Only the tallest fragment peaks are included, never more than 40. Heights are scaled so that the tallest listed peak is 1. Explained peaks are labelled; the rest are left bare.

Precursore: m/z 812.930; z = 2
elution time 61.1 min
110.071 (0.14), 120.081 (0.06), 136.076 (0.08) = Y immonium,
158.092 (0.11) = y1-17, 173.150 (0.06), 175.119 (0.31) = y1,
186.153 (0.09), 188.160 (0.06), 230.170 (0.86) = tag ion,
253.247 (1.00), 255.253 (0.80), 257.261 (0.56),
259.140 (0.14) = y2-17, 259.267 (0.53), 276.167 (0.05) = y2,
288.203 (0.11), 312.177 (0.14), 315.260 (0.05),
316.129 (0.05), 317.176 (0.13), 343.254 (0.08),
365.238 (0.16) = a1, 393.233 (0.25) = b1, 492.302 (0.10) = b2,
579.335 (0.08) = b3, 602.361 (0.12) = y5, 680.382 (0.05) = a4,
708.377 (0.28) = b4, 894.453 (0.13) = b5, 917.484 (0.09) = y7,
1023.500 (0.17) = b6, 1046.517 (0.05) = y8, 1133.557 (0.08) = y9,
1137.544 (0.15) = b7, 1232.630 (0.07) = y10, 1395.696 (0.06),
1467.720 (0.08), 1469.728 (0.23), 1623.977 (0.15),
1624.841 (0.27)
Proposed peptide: [TMT6plex]-YVSEWENVITR, probability 0.99
Modifications: a TMT 6/10/11-plex tag on the N-terminus
Molecular formula: C71[13C]4H114N17[15N]O22
Intensity explained: 42%
Backbone bonds with an ion: 9 of 10
Source protein: isoleucine--tRNA ligase (KIW84_073892, A0A9D4VQP5)
Taxon: Pisum sativum
Stretches of unproven order: V8-I9

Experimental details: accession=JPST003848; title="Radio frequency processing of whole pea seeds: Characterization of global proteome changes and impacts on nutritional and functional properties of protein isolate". Biological source: Lathyrus oleraceus subsp. oleraceus. The sample: material: seed protein isolate. Enzymatic digestion was performed using trypsin. Data acquired on Q Exactive.